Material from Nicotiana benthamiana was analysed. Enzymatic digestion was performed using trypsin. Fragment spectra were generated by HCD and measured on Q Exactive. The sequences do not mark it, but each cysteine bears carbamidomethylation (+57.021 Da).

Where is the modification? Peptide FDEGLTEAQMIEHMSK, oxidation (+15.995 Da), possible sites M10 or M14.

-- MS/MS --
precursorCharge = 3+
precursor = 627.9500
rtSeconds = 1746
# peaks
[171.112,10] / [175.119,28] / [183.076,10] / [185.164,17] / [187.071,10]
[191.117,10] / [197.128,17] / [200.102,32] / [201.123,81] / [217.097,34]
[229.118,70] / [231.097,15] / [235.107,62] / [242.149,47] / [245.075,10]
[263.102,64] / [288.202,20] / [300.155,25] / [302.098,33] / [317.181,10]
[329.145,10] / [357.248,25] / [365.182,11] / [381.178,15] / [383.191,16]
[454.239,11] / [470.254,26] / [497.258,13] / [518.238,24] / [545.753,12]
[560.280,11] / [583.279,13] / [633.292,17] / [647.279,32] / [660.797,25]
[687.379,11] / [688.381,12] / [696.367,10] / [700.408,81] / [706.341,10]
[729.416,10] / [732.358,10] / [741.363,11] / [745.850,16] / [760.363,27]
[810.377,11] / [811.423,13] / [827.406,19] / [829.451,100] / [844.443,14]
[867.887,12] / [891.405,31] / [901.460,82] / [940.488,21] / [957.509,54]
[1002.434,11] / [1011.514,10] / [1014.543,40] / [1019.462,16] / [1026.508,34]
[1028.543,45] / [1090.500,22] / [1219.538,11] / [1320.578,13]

Checked against y4 at 518.238, y5 at 647.279 and y6 at 760.363: M14 fits, no fit for M10. Answer: M14 (FDEGLTEAQMIEHM[Oxidation]SK).

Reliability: confident, 99%
Identified fragments:
* 381.178 = y3
* 518.238 = y4
* 647.279 = y5
* 760.363 = y6
* 891.405 = y7
* 1019.462 = y8
* 1090.500 = y9
* 545.753 = y9^2
* 1219.538 = y10
* 1320.578 = y11
* 660.797 = y11^2
* 745.850 = y13^2
* 810.377 = y14^2
* 867.887 = y15^2
* 263.102 = b2
* 317.181 = y3-CH4SO
* 454.239 = y4-CH4SO
* 583.279 = y5-CH4SO
* 696.367 = y6-CH4SO
* 827.406 = y7-CH4SO
* 1002.434 = y8-NH3
* 235.107 = a2
* 300.155 = int(EGL)
* 302.098 = int(DEG)
* 329.145 = int(EAQ)